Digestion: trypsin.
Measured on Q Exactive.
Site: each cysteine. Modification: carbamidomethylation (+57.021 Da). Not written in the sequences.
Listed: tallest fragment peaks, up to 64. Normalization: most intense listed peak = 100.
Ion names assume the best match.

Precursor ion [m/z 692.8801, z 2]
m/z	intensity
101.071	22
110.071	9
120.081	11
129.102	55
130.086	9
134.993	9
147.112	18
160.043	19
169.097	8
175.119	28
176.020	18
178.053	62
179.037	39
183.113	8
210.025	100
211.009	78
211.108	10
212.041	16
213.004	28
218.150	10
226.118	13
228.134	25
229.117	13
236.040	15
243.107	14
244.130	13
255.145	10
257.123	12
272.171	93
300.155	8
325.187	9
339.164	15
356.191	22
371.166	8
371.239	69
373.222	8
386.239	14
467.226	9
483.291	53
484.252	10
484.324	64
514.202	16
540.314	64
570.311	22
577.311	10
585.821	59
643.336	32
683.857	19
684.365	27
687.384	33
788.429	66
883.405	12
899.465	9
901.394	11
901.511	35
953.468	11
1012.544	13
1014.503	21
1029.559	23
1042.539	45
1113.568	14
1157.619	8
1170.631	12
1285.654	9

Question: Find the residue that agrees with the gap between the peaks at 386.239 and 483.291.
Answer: The spacing of 97.052 matches proline (P), whose residue mass is 97.053.

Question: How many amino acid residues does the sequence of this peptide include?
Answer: Peptide length = 13 residues.

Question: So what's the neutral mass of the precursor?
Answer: 1383.746 Da, where the mass equals 2 times (m/z − 1.00728).

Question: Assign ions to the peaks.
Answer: immonium Q (101.071); immonium F (120.081); y1-H2O (129.102); y1-NH3 (130.086); y1 (147.112); b2-NH3 (211.108); y2 (218.150); b2 (228.134); b3-NH3 (339.164); b3 (356.191); int. NQQ (371.166); y4 (386.239); b4-NH3 (467.226); y5 (483.291); b4 (484.252); y6 (540.314); y11-H2O^2+ (570.311); precursor-NH3^2+ (684.365); y7 (687.384); y8 (788.429); y9 (901.511); y10-NH3 (1012.544); y10 (1029.559); y11 (1157.619)

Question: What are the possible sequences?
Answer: LNQQLTFGPPAAK
Confidence: 0.99